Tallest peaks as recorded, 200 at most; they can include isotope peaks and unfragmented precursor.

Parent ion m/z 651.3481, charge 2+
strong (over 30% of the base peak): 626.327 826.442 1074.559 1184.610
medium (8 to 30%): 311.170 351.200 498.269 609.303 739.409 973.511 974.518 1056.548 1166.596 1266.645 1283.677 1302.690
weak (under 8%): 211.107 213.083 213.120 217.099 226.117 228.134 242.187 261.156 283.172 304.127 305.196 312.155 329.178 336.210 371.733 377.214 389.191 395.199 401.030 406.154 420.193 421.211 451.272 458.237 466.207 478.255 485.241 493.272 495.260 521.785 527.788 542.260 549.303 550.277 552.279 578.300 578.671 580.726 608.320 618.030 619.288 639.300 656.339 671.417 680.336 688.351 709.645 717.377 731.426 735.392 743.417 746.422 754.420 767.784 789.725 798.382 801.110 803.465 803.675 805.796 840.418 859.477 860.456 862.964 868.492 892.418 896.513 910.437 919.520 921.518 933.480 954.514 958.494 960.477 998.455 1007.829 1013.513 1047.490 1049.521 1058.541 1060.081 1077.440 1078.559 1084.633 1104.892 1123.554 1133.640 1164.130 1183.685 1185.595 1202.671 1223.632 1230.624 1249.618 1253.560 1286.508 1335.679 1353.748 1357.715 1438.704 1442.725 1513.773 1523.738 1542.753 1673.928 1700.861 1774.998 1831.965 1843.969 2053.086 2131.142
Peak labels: b2-NH3 = 211.107 | b2 = 228.134 | b3-H2O = 311.170 | b3-NH3 = 312.155 | b3 = 329.178 | y3 = 351.200 | b4-H2O = 458.237 | y8-H2O++ = 478.255 | y4 = 498.269 | y5-NH3 = 609.303 | y5 = 626.327 | y6 = 739.409 | y7 = 826.442 | b8-H2O = 933.480 | y8 = 973.511 | y9-H2O = 1056.548 | y9 = 1074.559 | y10-H2O = 1184.610 | y10-NH3 = 1185.595
Candidate sequences:
* VQTFSIQFGFK	almost certain, 99%
Chemical formula: C63H92N14O16; Error: +0.1 ppm; Matched intensity: 48%; Bonds covered: 7 of 10; Source protein: Cell division control protein 45 homolog (Cdc45, Q9Z1X9); Order not fixed by the main ion series: V1-Q2, G9-K11

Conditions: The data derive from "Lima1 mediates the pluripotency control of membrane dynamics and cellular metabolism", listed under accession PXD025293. Species of origin: Mus musculus. Sample conditions: treatment: proximity-dependent biotinylation of Lima1 interactors; extract: anti-biotin antibody enrichment of biotinylated peptides. Protein cleavage by trypsin. Instrument = timsTOF Pro. These are deconvoluted peaks, so an ion of higher charge, the precursor included, can appear at its 1+ m/z.